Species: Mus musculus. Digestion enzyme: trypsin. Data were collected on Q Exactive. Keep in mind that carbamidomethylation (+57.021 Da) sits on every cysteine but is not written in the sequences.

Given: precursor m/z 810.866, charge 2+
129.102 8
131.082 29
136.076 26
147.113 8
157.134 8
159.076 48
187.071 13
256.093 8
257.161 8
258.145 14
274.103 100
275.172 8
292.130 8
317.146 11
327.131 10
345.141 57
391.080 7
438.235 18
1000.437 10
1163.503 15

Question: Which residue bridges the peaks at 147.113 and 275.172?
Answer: The gap equals 128.059 and corresponds to glutamine (Q), which has a residue mass of 128.059.

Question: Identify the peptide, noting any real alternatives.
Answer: SADAIYDCSSLYQK
Conf.: 0.99

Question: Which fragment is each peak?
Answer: y1-18 at 129.102, a2 at 131.082, Y immonium at 136.076, y1 at 147.113, b2 at 159.076, int(AD) at 187.071, b3-18 at 256.093, y2-18 at 257.161, y2-17 at 258.145, b3 at 274.103, y2 at 275.172, int(YQ) at 292.130, a4 at 317.146, b4-18 at 327.131, b4 at 345.141, y3 at 438.235, y8 at 1000.437, y9 at 1163.503

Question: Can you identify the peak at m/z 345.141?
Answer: m/z 345.141: b4, the first 4 residues (SADA), charge 1+.

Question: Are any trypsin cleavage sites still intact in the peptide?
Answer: No missed sites.

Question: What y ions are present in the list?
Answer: y1, y2, y3, y8 and y9.

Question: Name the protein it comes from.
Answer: Angiopoietin-related protein 7 (Angptl7, Q8R1Q3), residues 115 to 128.